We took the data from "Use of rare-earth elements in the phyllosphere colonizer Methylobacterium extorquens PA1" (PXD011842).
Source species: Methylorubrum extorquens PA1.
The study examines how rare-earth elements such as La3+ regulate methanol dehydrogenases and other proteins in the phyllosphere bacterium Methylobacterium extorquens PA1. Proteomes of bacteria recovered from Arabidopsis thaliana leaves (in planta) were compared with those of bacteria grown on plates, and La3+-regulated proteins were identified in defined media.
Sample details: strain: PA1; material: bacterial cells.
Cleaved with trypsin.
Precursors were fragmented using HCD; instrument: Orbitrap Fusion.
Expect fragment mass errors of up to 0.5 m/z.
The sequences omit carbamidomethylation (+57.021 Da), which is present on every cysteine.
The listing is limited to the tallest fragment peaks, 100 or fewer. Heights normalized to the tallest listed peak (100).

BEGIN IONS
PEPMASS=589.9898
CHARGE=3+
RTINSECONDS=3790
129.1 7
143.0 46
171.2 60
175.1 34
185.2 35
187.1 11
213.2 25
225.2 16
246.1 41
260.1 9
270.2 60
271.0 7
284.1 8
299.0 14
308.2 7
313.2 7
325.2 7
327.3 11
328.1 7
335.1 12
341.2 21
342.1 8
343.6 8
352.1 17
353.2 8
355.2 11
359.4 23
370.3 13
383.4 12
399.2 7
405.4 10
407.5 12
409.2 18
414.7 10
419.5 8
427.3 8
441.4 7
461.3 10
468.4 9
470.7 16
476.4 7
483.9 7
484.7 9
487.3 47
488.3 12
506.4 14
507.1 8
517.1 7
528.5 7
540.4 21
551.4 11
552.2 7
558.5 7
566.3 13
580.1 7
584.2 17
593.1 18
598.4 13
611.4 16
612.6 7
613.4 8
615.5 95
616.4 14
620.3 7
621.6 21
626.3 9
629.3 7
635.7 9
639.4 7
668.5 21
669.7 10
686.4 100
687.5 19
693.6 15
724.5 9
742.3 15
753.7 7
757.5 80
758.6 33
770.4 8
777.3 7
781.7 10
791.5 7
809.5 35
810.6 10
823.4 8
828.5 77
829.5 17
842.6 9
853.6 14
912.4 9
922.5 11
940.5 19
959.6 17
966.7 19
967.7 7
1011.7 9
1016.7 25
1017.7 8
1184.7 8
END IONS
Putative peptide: VAVIGSGPAGMAAAQQLAR
Match confidence: 99%
Molecular formula: C75H130N24O23S; Precursor error: +0.8 ppm; Cleavages seen: 15 of 18; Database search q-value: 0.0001; Residues whose order the peaks leave open: V1-A2, G5-S6, P8-A9
Assignments: a2 143.0, b2 171.2, y1 175.1, y2 246.1, b3 270.2, y5^2+ 308.2, y3-18 or b8^2+ 341.2, y3 359.4, b4 383.4, b10^2+ 405.4, b11^2+ 470.7, y4 487.3, y4 iso1 488.3, b12^2+ 506.4, y12^2+ 593.1, y5 615.5, y5 iso1 616.4, y13^2+ 621.6, y6 686.4, y6 iso1 687.5, y15^2+ 693.6, y7 757.5, y7 iso1 758.6, b10 809.5, b10 iso1 810.6, y8 828.5, y8 iso1 829.5, b11-18 922.5, b11 940.5, y9 959.6, b12 1011.7, y10 1016.7, y10 iso1 1017.7, y12 1184.7